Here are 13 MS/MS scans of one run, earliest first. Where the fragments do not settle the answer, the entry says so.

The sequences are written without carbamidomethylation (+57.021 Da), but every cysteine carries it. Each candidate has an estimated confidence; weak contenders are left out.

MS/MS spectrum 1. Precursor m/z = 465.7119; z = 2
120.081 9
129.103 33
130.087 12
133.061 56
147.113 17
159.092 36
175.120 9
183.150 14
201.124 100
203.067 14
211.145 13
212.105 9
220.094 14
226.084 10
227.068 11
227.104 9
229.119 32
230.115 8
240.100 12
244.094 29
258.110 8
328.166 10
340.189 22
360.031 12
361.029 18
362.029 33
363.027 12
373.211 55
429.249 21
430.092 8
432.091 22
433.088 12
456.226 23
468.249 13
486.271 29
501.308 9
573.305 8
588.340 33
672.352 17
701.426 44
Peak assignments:
| m/z | ion |
|---|---|
| 133.061 | y1 |
| 244.094 | b2 |
| 220.094 | y2 |
| 203.067 | y2-NH3 |
| 227.068 | b2-NH3 |
| 226.084 | b2-H2O |
Sequences that fit: {"DQPLEQSN": "45%"}

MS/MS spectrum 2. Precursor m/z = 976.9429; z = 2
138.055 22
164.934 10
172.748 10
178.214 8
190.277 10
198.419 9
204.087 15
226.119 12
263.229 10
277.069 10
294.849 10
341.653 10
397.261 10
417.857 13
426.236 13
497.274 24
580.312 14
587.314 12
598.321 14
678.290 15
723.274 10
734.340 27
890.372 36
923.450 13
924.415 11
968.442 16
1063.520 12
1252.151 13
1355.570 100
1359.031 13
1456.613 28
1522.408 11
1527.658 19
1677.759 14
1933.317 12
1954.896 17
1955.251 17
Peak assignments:
| m/z | ion |
|---|---|
| 1355.570 | y12 |
| 890.372 | y7 |
| 1456.613 | y13 |
| 497.274 | b5 |
| 1527.658 | y14 |
| 968.442 | prec-NH3^2 |
| 678.290 | y12^2 |
| 598.321 | b6 |
| 580.312 | b6-H2O |
| 426.236 | b4 |
| 1063.520 | b11 |
| 226.119 | int PQ |
| 924.415 | y17-H2O^2 |
Sequences that fit: {"SPQLATPGSSHPGEE[Methyl]ECR": "10%", "SPQLATPGSSHPGEEE[Methyl]CR": "10%", "SPQLATPGSSHPGE[Methyl]EECR": "10%"}
The doubt is over which residue is modified.

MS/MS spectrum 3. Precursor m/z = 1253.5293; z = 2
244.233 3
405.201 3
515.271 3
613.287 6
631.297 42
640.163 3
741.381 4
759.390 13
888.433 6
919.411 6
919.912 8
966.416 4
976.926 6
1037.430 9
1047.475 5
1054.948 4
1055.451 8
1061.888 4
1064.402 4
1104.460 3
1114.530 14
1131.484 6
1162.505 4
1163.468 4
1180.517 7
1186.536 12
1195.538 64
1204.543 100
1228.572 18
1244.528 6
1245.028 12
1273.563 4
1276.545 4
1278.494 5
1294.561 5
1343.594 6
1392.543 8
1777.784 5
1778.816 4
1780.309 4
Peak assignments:
| m/z | ion |
|---|---|
| 1204.543 | prec-H3PO4^2 |
| 631.297 | y5 |
| 1228.572 | y10 |
| 1114.530 | y9 |
| 759.390 | y6 |
| 1245.028 | prec-NH3^2 |
| 1055.451 | y18-H3PO4^2 isotope |
| 919.912 | y15^2 isotope |
| 1392.543 | b12 |
| 1180.517 | b11-H3PO4 |
| 613.287 | y5-H2O |
| 919.411 | y15^2 |
| 1131.484 | b20-H3PO4^2 |
| 1244.528 | prec-H2O^2 |
| 976.926 | y16^2 |
| 1343.594 | y11 |
| 888.433 | y7 |
| 1294.561 | b12-H3PO4 |
| 1777.784 | b16-H3PO4 |
| 1278.494 | b11 |
| 1163.468 | b10 |
| 1064.402 | b9 |
| 741.381 | y6-H2O |
| 1054.948 | y18-H3PO4^2 |
| 966.416 | b9-H3PO4 |
| 405.201 | y3 |
Sequences that fit: {"VTVSS[Phospho]DHEEVDNPEEKPEEEK": "55%", "VTVS[Phospho]SDHEEVDNPEEKPEEEK": "45%"}
The doubt is over which residue is modified.
Source protein: Histone-lysine N-methyltransferase SETD5 (SETD5, Q9C0A6)
Location: 473-493

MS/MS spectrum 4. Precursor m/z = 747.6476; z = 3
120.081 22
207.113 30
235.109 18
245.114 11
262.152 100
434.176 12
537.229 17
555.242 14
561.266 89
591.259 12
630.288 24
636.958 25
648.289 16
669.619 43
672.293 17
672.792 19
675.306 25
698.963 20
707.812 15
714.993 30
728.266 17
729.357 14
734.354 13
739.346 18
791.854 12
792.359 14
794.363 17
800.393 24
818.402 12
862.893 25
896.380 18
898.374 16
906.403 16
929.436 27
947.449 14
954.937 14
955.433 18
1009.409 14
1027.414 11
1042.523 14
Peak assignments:
| m/z | ion |
|---|---|
| 262.152 | y2 |
| 561.266 | y5 |
| 669.619 | y18^3 |
| 207.113 | a2 |
| 714.993 | prec-H3PO4^3 |
| 929.436 | y9-H3PO4 |
| 862.893 | y16-H3PO4^2 |
| 800.393 | y8-H3PO4 |
| 630.288 | y6-H3PO4 |
| 120.081 | immonium F |
| 672.792 | b12^2 isotope |
| 955.433 | y18-H3PO4^2 isotope |
| 235.109 | b2 |
| 794.363 | y15-H3PO4^2 |
| 672.293 | b12^2 |
| 728.266 | y6 |
| 906.403 | y17-H3PO4^2 |
| 898.374 | y8 |
| 707.812 | b13^2 |
| 729.357 | y7-H3PO4 |
| 954.937 | y18-H3PO4^2 |
| 792.359 | b15-H3PO4^2 isotope |
| 1009.409 | y9-H2O |
| 1042.523 | y10-H3PO4 |
| 791.854 | b15-H3PO4^2 |
| 1027.414 | y9 |
Sequences that fit: {"FSPSHSSM[Oxidation]SHLEAVS[Phospho]PSDSR": "90%", "FSPSHSSMSH[Oxidation]LEAVS[Phospho]PSDSR": "5%"}
The doubt is over which residue is modified.
Modifications: oxidation on M8 and phosphorylation on S15
Molecular formula: C89H138N27O37PS
Mass error: +0.2 ppm
Share of listed intensity explained: 74%
Source protein: Histone-lysine N-methyltransferase SETD5 (SETD5, Q9C0A6)
Location: 1130-1149

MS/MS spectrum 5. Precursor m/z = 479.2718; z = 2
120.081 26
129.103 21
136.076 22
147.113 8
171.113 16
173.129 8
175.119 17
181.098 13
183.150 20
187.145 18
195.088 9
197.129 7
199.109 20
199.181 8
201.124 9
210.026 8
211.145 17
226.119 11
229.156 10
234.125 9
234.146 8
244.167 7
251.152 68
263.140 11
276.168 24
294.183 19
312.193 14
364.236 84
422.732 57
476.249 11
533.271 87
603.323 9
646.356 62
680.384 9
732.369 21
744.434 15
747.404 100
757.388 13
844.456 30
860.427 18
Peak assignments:
| m/z | ion |
|---|---|
| 747.404 | y7 |
| 533.271 | y5 |
| 646.356 | y6 |
| 422.732 | y8^2 |
| 844.456 | y8 |
| 276.168 | y2 |
| 199.109 | int PT |
| 183.150 | a2 |
| 294.183 | b3-H2O |
| 175.119 | y1 |
| 211.145 | b2 |
| 171.113 | int IG |
| 312.193 | b3 |
| 181.098 | int PT-H2O |
| 476.249 | y4 |
Sequences that fit: {"LPTIGAETR": "99%"}
Modifications: none
Molecular formula: C41H72N12O14
Mass error: -0.1 ppm
Share of listed intensity explained: 54%
Source protein: Histone-lysine N-methyltransferase SETD5 (SETD5, Q9C0A6)
Location: 432-440

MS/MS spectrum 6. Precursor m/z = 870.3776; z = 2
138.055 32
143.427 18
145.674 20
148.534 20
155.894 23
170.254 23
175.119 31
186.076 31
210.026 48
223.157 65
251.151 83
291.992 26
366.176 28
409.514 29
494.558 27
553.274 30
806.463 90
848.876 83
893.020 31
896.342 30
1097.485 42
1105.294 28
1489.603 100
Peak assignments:
| m/z | ion |
|---|---|
| 1489.603 | y14 |
| 251.151 | b2 |
| 223.157 | a2 |
| 175.119 | y1 |
| 553.274 | y5 |
| 366.176 | b3 |
Sequences that fit: {"HLDGGYCSPAEGFSSR": "90%"}
Modifications: only the fixed ones
Molecular formula: C73H106N22O26S
Mass error: +2.1 ppm
Share of listed intensity explained: 36%
Source protein: Histone-lysine N-methyltransferase SETD5 (SETD5, Q9C0A6)
Location: 1013-1028

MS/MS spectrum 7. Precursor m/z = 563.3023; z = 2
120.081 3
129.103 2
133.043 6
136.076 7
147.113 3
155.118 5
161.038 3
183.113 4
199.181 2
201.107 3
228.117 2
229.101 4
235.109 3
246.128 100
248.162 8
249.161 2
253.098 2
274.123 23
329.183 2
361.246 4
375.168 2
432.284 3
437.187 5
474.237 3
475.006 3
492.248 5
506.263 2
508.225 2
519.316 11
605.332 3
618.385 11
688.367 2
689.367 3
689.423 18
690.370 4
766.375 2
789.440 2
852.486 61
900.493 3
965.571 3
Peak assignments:
| m/z | ion |
|---|---|
| 246.128 | a2 |
| 852.486 | y8 |
| 274.123 | b2 |
| 689.423 | y7 |
| 618.385 | y6 |
| 519.316 | y5 |
| 248.162 | y2 |
| 136.076 | immonium Y |
| 133.043 | a1 |
| 437.187 | b3 |
| 361.246 | y3 |
| 432.284 | y4 |
| 965.571 | y9 |
| 147.113 | y1 |
| 235.109 | int YA |
| 329.183 | int AVSA |
| 508.225 | b4 |
| 129.103 | y1-H2O |
Sequences that fit: {"CIYAVSAITK": "99%"}
Modifications: only the fixed ones
Molecular formula: C50H84N12O15S
Mass error: +0.1 ppm
Share of listed intensity explained: 80%
Source protein: Histone-lysine N-methyltransferase SETD5 (SETD5, Q9C0A6)
Location: 372-381

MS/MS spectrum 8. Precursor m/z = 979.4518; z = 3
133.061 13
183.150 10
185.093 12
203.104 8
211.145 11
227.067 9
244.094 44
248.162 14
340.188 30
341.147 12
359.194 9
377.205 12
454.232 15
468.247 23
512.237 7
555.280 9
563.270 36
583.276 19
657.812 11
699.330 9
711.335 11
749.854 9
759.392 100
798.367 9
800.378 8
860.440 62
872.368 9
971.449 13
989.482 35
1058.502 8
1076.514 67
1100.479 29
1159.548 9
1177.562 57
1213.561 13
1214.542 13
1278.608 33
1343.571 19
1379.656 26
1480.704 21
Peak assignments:
| m/z | ion |
|---|---|
| 759.392 | y7 |
| 1076.514 | y10 |
| 860.440 | y8 |
| 1177.562 | y11 |
| 244.094 | b2 |
| 563.270 | y5 |
| 989.482 | y9 |
| 1278.608 | y12 |
| 340.188 | int PLE |
| 1379.656 | y13 |
| 468.247 | int QPLE |
| 1480.704 | y14 |
| 583.276 | b5 |
| 1343.571 | b12 |
| 454.232 | b4 |
| 248.162 | y2 |
| 377.205 | y3 |
| 341.147 | b3 |
| 185.093 | int TT-H2O |
| 211.145 | int PL |
| 711.335 | b6 |
| 183.150 | int PL-CO |
| 359.194 | y3-H2O |
| 798.367 | b7 |
| 1159.548 | y11-H2O |
| 555.280 | a5 |
| 227.067 | b2-NH3 |
| 1058.502 | y10-H2O |
| 203.104 | int TT |
| 512.237 | int PVGEE |
Sequences that fit: {"DQPLEQSN[Deamidated]SDVEITTTTSETPVGEETK": "90%"}
Modifications: deamidation on N8
Molecular formula: C120H194N30O55
Mass error: +1.0 ppm
Share of listed intensity explained: 85%
Source protein: Histone-lysine N-methyltransferase SETD5 (SETD5, Q9C0A6)
Location: 533-559

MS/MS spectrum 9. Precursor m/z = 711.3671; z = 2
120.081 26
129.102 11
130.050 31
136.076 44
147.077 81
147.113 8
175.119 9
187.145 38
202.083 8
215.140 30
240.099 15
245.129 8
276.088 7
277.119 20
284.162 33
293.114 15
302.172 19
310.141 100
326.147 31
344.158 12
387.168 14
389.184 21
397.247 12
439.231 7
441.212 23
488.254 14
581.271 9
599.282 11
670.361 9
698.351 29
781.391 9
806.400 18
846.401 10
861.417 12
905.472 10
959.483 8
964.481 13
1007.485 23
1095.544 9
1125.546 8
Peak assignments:
| m/z | ion |
|---|---|
| 310.141 | y2 |
| 147.077 | y1 |
| 136.076 | immonium Y |
| 187.145 | a2 |
| 284.162 | b3-H2O |
| 130.050 | y1-NH3 |
| 215.140 | b2 |
| 1007.485 | y10 |
| 441.212 | int PSAGQ |
| 302.172 | b3 |
| 293.114 | y2-NH3 |
| 397.247 | b4-H2O |
| 344.158 | int SAGQ |
Sequences that fit: {"TISLPSAGQSAVYQ": "90%"}
Modifications: none
Molecular formula: C62H100N16O22
Mass error: -0.1 ppm
Share of listed intensity explained: 56%
Source protein: Histone-lysine N-methyltransferase SETD5 (SETD5, Q9C0A6)
Location: 1388-1401

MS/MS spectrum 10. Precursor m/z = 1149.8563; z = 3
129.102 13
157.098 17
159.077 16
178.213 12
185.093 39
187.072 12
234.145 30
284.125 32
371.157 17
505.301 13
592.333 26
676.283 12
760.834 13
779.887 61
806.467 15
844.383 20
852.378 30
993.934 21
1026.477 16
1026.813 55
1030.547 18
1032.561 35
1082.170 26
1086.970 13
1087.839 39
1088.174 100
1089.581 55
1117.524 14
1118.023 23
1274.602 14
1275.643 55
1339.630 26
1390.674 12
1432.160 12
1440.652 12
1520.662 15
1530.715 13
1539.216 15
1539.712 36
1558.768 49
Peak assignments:
| m/z | ion |
|---|---|
| 1088.174 | y31^3 isotope |
| 779.887 | y16^2 |
| 1275.643 | y13 |
| 1089.581 | y11 |
| 1558.768 | y16 |
| 1087.839 | y31^3 |
| 185.093 | int PS |
| 1539.712 | y29^2 isotope |
| 1032.561 | y10 |
| 284.125 | b3 |
| 234.145 | y2 |
| 592.333 | y6 |
| 1118.023 | y22^2 isotope |
| 993.934 | b18^2 |
| 844.383 | b15^2 |
| 157.098 | int PS-CO |
| 371.157 | b4 |
| 159.077 | a2 |
| 1539.216 | y29^2 |
| 806.467 | y8 |
| 1117.524 | y22^2 |
| 1274.602 | y25^2 |
| 505.301 | y5 |
| 1086.970 | b20^2 |
| 129.102 | y1-H2O |
| 1390.674 | y14 |
| 187.072 | b2 |
Sequences that fit: {"GEPSPTW[Oxidation]ESNITEKDSDPADGEGPETLSSALSK": "45%", "GEPSP[Oxidation]TWESNITEKDSDPADGEGPETLSSALSK": "30%"}
The doubt is over which residue is modified.

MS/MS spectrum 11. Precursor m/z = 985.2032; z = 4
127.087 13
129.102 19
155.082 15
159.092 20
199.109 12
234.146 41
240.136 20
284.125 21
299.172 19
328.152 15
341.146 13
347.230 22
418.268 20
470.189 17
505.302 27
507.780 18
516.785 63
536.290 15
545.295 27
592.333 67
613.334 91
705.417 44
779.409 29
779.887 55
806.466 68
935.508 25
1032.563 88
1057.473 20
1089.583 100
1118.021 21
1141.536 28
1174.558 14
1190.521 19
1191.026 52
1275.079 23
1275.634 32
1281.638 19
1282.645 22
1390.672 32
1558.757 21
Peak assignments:
| m/z | ion |
|---|---|
| 1089.583 | y11 |
| 613.334 | b6 |
| 1032.563 | y10 |
| 806.466 | y8 |
| 592.333 | y6 |
| 516.785 | y10^2 |
| 779.887 | y16^2 |
| 1191.026 | b21^2 isotope |
| 705.417 | y7 |
| 234.146 | y2 |
| 1390.672 | y14 |
| 779.409 | b8-H3PO4 |
| 1141.536 | b21-H3PO4^2 |
| 505.302 | y5 |
| 545.295 | y11^2 |
| 935.508 | y9 |
| 347.230 | y3 |
| 1558.757 | y16 |
| 284.125 | int GEP |
| 418.268 | y4 |
| 159.092 | immonium W |
| 1057.473 | b10-H2O |
| 299.172 | b3 |
| 1190.521 | b21^2 |
| 129.102 | y1-H2O |
| 507.780 | y10-H2O^2 |
| 470.189 | int PADGE |
| 155.082 | int GP |
| 536.290 | y11-H2O^2 |
| 328.152 | int PET |
| 127.087 | int GP-CO |
| 341.146 | int PADG |
| 199.109 | int PT |
Sequences that fit: {"VAQKGEPS[Phospho]PTWESNITEKDSDPADGEGPETLSSALSK": "85%"}
Modifications: phosphorylation on S8
Molecular formula: C163H258N43O68P
Mass error: +1.2 ppm
Share of listed intensity explained: 88%
Source protein: Histone-lysine N-methyltransferase SETD5 (SETD5, Q9C0A6)
Location: 1191-1227

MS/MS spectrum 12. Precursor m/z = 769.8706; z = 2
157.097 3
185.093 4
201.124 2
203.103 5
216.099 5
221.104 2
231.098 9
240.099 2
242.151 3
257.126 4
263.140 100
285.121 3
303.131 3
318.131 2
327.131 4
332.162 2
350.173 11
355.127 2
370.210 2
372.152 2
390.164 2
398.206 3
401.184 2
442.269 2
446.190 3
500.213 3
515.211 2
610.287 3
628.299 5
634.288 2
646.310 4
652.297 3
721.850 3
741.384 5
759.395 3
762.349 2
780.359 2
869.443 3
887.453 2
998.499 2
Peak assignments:
| m/z | ion |
|---|---|
| 263.140 | y2 |
| 350.173 | y3 |
| 231.098 | b2 |
| 216.099 | int SQ |
| 628.299 | b6-H2O |
| 741.384 | b7-H2O |
| 203.103 | a2 |
| 185.093 | int SP |
| 646.310 | b6 |
| 257.126 | int QQ |
| 242.151 | int LQ |
| 285.121 | int SQS-H2O |
| 759.395 | b7 |
| 446.190 | b4 |
| 652.297 | y6 |
| 869.443 | b8-H2O |
| 303.131 | int SQS |
| 157.097 | int SP-CO |
| 762.349 | y7-H2O |
| 390.164 | int QSSS |
| 201.124 | int SL |
| 780.359 | y7 |
| 887.453 | b8 |
| 332.162 | y3-H2O |
| 370.210 | int LQQ |
| 515.211 | b5-H2O |
| 318.131 | b3 |
| 442.269 | int QSLL |
| 634.288 | y6-H2O |
Sequences that fit: {"TESQSLLQQSSSPF": "99%"}
Modifications: none
Molecular formula: C65H103N17O26
Mass error: +0.4 ppm
Share of listed intensity explained: 88%
Source protein: Histone-lysine N-methyltransferase SETD5 (SETD5, Q9C0A6)
Location: 1249-1262

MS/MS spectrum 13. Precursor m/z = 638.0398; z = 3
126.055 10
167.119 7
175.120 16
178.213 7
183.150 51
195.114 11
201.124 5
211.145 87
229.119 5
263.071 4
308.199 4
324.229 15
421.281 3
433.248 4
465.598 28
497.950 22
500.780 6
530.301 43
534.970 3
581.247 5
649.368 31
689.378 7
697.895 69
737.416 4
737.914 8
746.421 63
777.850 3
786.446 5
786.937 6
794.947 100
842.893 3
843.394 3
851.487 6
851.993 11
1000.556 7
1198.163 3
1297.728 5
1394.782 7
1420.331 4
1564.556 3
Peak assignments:
| m/z | ion |
|---|---|
| 794.947 | y15^2 |
| 211.145 | b2 |
| 697.895 | y13^2 |
| 746.421 | y14^2 |
| 183.150 | a2 |
| 530.301 | y15^3 |
| 649.368 | y12^2 |
| 175.120 | y1 |
| 324.229 | b3 |
| 195.114 | int PP |
| 851.993 | y16^2 isotope |
| 737.914 | y14-NH3^2 |
| 1394.782 | y13 |
| 689.378 | y6 |
| 1000.556 | y9 |
| 167.119 | int PP-CO |
| 851.487 | y16^2 |
| 500.780 | y9^2 |
| 1297.728 | y12 |
| 201.124 | int SL |
| 737.416 | y14-H2O^2 |
| 308.199 | int LPP |
| 421.281 | b4 |
Sequences that fit: {"PLLPPPPSLPTIGAETRR": "90%"}
Modifications: none
Molecular formula: C87H146N24O24
Mass error: +1.8 ppm
Share of listed intensity explained: 83%
Source protein: Histone-lysine N-methyltransferase SETD5 (SETD5, Q9C0A6)
Location: 424-441

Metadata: Origin (species): Homo sapiens. The study asks how SETD5 drives stemness of colorectal cancer cells and whether it mediates OGT-catalyzed O-GlcNAcylation of RNA polymerase II. For mass spectrometry, Flag-tagged SETD5 was expressed in HEK293T cells together with OGT under OGA inhibitor (Thiamet-G) treatment, immunoprecipitated, and gel-digested to map its O-GlcNAcylation sites. Recorded for this sample: strain: HEK293T; material: cells, anti-FLAG immunoprecipitate (SETD5 gel band); genotype: Flag-SETD5 and OGT overexpression; treatment: Thiamet-G (OGA inhibitor); extract: anti-FLAG immunoprecipitation, in-gel tryptic digest. The peptides result from digestion with trypsin. Acquisition: HCD on Orbitrap Fusion Lumos.